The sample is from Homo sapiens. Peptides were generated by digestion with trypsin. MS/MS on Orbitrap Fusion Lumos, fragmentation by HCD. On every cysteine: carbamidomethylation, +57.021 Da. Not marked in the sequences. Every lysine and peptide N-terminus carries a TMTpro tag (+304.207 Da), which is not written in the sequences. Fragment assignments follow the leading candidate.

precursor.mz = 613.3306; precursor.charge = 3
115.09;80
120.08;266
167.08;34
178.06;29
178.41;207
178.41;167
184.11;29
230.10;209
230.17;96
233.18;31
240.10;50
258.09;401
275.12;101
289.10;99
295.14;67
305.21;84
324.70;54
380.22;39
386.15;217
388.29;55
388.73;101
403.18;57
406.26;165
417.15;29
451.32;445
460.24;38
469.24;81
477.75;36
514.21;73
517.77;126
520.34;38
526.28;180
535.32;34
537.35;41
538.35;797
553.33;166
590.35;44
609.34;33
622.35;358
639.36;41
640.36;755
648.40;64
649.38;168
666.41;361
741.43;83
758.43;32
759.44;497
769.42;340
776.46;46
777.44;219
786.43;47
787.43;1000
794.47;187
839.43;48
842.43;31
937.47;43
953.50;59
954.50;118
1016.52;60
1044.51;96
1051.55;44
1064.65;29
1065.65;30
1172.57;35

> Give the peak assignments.
  451.32 y(1)
  538.35 y(2)
  666.41 y(3)
  794.47 y(4)
  954.50 y(5)
  477.75 y(5)^2+
  1051.55 y(6)
  526.28 y(6)^2+
  406.26 b(1)
  553.33 b(2)
  640.36 b(3)
  787.43 b(4)
  1044.51 b(6)
  1172.57 b(7)
  520.34 y(2)-18
  648.40 y(3)-18
  649.38 y(3)-17
  324.70 y(3)-18^2+
  776.46 y(4)-18
  777.44 y(4)-17
  388.73 y(4)-18^2+
  937.47 y(5)-17
  469.24 y(5)-17^2+
  517.77 y(6)-17^2+
  535.32 b(2)-18
  622.35 b(3)-18
  769.42 b(4)-18
  759.44 a(4)
  1016.52 a(6)
  230.10 int PC-28
  258.09 int PC
  289.10 int CQ
  386.15 int PCQ
  417.15 int CQQ
  514.21 int PCQQ
  120.08 imm. F
  305.21 intact tag

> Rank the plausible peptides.
TFSFPCQQSK
Posterior probability: 0.99

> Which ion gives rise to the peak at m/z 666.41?
That's y(3) at m/z 666.41, in other words the last 3 residues (QSK), charge 1+.

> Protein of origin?
Hexokinase-1 (HK1, P19367), residues 153 to 162.